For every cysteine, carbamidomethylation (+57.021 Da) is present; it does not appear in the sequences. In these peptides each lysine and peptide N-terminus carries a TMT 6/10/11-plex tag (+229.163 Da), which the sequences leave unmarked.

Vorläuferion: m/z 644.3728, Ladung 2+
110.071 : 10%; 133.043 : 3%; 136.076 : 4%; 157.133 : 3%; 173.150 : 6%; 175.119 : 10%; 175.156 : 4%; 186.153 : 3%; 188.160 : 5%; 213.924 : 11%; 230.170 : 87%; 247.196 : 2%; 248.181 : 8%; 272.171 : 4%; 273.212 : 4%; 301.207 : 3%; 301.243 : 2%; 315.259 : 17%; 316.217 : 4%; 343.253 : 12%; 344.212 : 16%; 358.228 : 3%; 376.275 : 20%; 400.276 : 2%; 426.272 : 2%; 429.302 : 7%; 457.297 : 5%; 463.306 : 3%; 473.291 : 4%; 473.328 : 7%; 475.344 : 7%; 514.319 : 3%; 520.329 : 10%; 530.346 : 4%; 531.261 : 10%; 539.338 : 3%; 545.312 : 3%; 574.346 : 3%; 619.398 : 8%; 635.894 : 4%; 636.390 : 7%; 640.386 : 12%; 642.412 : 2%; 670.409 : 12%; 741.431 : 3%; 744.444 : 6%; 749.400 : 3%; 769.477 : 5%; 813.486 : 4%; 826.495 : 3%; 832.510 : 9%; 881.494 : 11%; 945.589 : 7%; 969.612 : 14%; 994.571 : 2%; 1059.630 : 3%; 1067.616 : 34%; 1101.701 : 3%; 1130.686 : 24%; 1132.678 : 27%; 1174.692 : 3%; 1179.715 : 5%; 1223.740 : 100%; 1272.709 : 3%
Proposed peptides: {"IGM[+15.9949]TTYK": 0.90}
Chemical formula: C52[13C]8H100N10[15N]2O16S
Error: +0.0 ppm
Bonds covered: 6 of 6
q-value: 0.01
Protein's organism: Homo sapiens
Residues whose order the peaks leave open: none
Fragment assignments: whole tag = 230.170 | y1 = 376.275 | a1 = 315.259 | y3 = 640.386 | b1 = 343.253 | y6-CH4SO = 881.494 | immonium Y = 136.076 | y2 = 539.338 | b5 = 749.400 | y4 = 741.431 | b2 = 400.276

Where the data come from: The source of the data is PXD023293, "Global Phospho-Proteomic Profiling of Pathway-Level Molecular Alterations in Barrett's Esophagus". Sample origin: Homo sapiens. Recorded for this sample: material: esophageal biopsy; multiplexed: Barrett's esophagus, paired adjacent normal and non-Barrett's control biopsies. Digested with trypsin. Which instrument? Q Exactive HF-X. Processing: isotope clusters collapsed and converted to charge 1; other peaks left as measured.